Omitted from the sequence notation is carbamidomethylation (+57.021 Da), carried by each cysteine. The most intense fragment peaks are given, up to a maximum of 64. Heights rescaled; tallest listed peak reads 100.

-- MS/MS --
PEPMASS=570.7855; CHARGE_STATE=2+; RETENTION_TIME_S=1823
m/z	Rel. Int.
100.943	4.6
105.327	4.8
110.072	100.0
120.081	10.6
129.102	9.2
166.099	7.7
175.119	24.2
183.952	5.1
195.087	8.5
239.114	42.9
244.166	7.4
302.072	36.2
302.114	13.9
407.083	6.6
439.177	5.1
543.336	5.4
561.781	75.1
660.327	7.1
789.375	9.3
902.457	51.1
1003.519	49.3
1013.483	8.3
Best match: HTLEEQVER
Estimated probability: 99%
Other possibilities: n/a
Mods: none | Molecular formula: C47H77N15O18 | Monoisotopic mass: 1139.5571 Da | Mass error: -0.6 ppm | Neutral mass: 1139.556 Da | Order taken from the database: H1-T2, E5-E8
Assigned peaks: 175.119 is y1; 660.327 is y5; 789.375 is y6; 902.457 is y7; 239.114 is b2; 561.781 is p-H2O 2+; 110.072 is Imm-H

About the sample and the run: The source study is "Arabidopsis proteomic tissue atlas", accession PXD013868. Sample: Arabidopsis thaliana. The sample: strain: Columbia-0; genotype: wild type. Proteolysis: trypsin. MS2 spectra: HCD, acquired on Q Exactive HF.